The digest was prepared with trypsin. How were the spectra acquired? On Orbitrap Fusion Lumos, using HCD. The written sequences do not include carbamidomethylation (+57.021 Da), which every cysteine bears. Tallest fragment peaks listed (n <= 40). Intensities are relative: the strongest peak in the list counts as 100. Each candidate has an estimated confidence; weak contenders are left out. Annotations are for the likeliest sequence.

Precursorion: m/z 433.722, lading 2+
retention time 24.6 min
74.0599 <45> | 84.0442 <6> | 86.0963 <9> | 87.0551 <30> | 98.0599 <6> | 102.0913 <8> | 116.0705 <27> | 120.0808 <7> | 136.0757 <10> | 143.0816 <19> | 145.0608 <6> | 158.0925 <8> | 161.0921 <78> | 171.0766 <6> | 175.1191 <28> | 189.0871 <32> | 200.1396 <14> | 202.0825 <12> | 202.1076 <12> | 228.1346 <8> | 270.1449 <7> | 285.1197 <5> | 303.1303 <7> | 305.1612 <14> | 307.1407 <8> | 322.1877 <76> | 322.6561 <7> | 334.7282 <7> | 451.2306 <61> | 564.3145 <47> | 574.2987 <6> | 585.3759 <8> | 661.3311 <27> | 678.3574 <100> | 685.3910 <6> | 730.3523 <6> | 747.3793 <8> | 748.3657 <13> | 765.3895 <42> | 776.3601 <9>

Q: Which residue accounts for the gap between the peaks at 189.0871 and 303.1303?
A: The spacing comes out at 114.0432. That corresponds to asparagine (N), residue mass 114.0429.

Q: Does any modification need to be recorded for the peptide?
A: Negative.

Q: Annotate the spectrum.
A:
74.0599: a1
84.0442: immonium E-H2O
86.0963: immonium L/I
87.0551: immonium N
120.0808: immonium F
158.0925: y1-NH3
161.0921: a2
171.0766: b2-H2O
175.1191: y1
189.0871: b2
200.1396: internal NI-CO
202.0825: internal SN
228.1346: internal NI
285.1197: b3-H2O
303.1303: b3
305.1612: y2-NH3
322.1877: y2
451.2306: y3
564.3145: y4
661.3311: y5-NH3
678.3574: y5
747.3793: y6-H2O
748.3657: y6-NH3
765.3895: y6

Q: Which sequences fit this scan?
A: TSNIEFR 99%

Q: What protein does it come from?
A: GTP cyclohydrolase 1 (folE, A0A0T7ANB3), residues 2 to 8.

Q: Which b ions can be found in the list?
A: b2 and b3.

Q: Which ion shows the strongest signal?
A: m/z 678.3574 corresponds to y5, i.e. the last 5 residues (NIEFR), charge 1+.

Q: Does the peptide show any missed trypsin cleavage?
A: None were missed.